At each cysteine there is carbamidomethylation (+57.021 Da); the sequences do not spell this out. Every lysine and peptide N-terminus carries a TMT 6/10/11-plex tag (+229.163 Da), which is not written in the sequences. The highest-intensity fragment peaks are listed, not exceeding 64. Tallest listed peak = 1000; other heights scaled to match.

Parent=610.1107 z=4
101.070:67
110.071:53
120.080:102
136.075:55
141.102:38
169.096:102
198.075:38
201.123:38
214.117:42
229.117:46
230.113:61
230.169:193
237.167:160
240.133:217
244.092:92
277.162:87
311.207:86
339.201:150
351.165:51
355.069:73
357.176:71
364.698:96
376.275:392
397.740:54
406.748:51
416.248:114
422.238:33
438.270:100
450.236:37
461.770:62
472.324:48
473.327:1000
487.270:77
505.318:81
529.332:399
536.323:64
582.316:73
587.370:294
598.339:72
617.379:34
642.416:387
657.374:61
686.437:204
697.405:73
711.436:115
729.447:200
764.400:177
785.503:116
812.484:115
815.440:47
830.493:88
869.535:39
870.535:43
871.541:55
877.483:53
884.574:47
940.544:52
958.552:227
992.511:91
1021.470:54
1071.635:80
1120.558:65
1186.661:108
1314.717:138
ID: WLISTQLDQPAAVVVNPK (almost certain)
PTMs: only the fixed ones
Molecular formula: C107[13C]8H187N25[15N]2O30
Theoretical neutral mass: 2436.4146 Da
Precursor mass error: -0.4 ppm
Intensity explained: 73%
From protein: EGF-like domain-containing protein (LRP2, A0ABI8A380)
Residues: 4176-4193
Species: Felis catus
Precursor neutral mass: 2436.414 Da
Residues whose order the peaks leave open: P10-A12
Peak assignments:
| m/z | ion |
|---|---|
| 376.28 | y1 |
| 473.33 | y2 |
| 237.17 | y2^2 |
| 587.37 | y3 |
| 686.44 | y4 |
| 785.50 | y5 |
| 884.57 | y6 |
| 416.25 | b1 |
| 529.33 | b2 |
| 642.42 | b3 |
| 729.45 | b4 |
| 830.49 | b5 |
| 958.55 | b6 |
| 1071.64 | b7 |
| 1186.66 | b8 |
| 1314.72 | b9 |
| 505.32 | y8-17^2 |
| 711.44 | b4-18 |
| 812.48 | b5-18 |
| 940.54 | b6-18 |
| 141.10 | int(PA-28) |
| 169.10 | int(PA) |
| 201.12 | int(IS) |
| 214.12 | int(VN) |
| 229.12 | int(LD) |
| 230.11 | int(TQ) |
| 240.13 | int(PAA) |
| 244.09 | int(DQ) |
| 339.20 | int(PAAV) |
| 357.18 | int(QLD) |
| 438.27 | int(PAAVV) |
| 101.07 | imm Q |
| 230.17 | whole tag |

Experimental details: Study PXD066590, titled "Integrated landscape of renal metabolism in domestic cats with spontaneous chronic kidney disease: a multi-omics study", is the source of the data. The material is from Felis catus. Proteolysis: trypsin. Spectra from Orbitrap Fusion Lumos.